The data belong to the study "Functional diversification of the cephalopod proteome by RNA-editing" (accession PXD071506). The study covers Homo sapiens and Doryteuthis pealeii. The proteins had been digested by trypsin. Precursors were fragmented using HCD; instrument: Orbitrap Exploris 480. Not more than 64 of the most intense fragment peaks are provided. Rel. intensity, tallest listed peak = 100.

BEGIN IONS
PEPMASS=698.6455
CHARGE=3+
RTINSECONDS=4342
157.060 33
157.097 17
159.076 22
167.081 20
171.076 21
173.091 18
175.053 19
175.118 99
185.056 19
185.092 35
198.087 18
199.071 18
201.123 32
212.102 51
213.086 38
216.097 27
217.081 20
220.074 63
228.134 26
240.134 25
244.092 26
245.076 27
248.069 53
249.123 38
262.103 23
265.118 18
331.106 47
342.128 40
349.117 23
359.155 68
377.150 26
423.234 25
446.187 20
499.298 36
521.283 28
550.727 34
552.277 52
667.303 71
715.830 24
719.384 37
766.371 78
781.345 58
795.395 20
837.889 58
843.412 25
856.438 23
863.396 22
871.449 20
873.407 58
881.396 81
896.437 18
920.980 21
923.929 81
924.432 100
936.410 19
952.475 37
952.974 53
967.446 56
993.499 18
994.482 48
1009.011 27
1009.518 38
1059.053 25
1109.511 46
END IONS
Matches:
  C[+57.0215]STALMNGKDLDVDETFR + a sodium ion in place of a proton (+21.982 Da) (site open) | strong
Neutral mass: 2092.915 Da
Peak identities: 173.091 internal TA | 175.118 y1 | 217.081 internal DE-CO | 220.074 a2 | 245.076 internal DE | 248.069 b2 | 249.123 internal TF | 331.106 b3-H2O | 349.117 b3 | 423.234 y3 | 550.727 b10 2+ | 552.277 y4 | 667.303 y5 | 715.830 y12 2+ | 766.371 y6 | 781.345 y13 2+ | 837.889 y14 2+ | 863.396 y7-H2O | 873.407 y15 2+ | 881.396 y7 | 923.929 y16 2+ | 924.432 y16 2+ iso1 | 967.446 y17 2+ | 994.482 y8